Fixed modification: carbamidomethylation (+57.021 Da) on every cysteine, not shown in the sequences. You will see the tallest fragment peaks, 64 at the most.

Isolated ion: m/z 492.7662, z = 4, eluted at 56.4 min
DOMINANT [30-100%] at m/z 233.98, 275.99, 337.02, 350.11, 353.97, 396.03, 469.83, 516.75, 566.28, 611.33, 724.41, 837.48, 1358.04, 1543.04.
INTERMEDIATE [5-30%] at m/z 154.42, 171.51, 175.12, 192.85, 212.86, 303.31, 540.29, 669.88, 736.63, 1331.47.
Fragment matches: {"y1": 175.12, "y4": 540.29, "y5": 611.33, "y6": 724.41, "y7": 837.48, "b9 2+": 516.75, "b10 2+": 566.28}
Call: HVHISESQNVIIADHIR, 90%
Elemental formula: C85H138N28O26; Error: +1.0 ppm; Intensity explained: 41%; Precursor neutral mass: 1967.036 Da; Termini: one end was not made by the enzyme; Residues whose order the peaks leave open: H1-N9, D14-I16

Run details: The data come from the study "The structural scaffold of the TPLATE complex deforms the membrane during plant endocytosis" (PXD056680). Taxonomy: Arabidopsis thaliana. For digestion, trypsin was used.